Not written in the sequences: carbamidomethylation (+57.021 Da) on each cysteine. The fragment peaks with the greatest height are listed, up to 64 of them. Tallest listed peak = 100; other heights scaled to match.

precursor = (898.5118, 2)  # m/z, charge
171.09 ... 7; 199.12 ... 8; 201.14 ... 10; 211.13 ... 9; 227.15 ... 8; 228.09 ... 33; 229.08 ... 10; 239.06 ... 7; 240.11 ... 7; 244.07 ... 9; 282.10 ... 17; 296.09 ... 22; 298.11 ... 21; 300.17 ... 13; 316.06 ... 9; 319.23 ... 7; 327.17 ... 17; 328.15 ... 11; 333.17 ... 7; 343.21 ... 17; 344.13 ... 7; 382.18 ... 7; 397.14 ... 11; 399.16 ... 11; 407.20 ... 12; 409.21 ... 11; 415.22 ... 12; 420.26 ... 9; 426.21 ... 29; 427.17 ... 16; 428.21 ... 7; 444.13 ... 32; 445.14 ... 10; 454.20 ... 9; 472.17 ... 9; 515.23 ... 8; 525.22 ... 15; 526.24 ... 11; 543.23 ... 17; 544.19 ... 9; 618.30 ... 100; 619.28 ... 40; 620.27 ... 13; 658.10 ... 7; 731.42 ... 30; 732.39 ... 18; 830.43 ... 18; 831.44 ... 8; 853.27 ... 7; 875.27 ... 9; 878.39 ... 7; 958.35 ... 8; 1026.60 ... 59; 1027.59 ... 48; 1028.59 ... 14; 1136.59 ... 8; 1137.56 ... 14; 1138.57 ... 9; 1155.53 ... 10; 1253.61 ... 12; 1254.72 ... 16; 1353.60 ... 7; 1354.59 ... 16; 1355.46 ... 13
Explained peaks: y3 = 319.23, y4 = 420.26, y6 = 618.30, y7 = 731.42, y8 = 830.43, y10 = 1026.60, y12 = 1253.61, b2 = 228.09, b3 = 343.21, b4 = 444.13, b5 = 543.23, y2-NH3 = 201.14, y11-H2O = 1136.59, y11-NH3 = 1137.56, b2-NH3 = 211.13, b4-H2O = 426.21, b5-H2O = 525.22, a5 = 515.23, b4 M+1 = 445.14, y6 M+1 = 619.28, y8 M+1 = 831.44, y10 M+1 = 1027.59, y11-NH3 M+1 = 1138.57
Ranked matches:
* VQDTVVQPVVLPTTTAK	confident, 99%
Calculated mass: 1795.0091 Da
Mass error: -0.0 ppm
Explained intensity: 55%
Backbone bonds with an ion: 10 of 16
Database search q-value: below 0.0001
Protein's organism: Trichodesmium erythraeum
Measured neutral mass: 1795.009 Da
Order not shown by the fragments: V1-Q2, V6-Q7, P8-V9, P12-T13, T15-K17

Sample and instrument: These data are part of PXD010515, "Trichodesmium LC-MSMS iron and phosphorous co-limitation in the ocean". Sample source (organism): Trichodesmium erythraeum IMS101. Sample conditions: strain: IMS101. Proteolysis: trypsin. MS instrument: Orbitrap Fusion. Fragment tolerance: 0.5 m/z.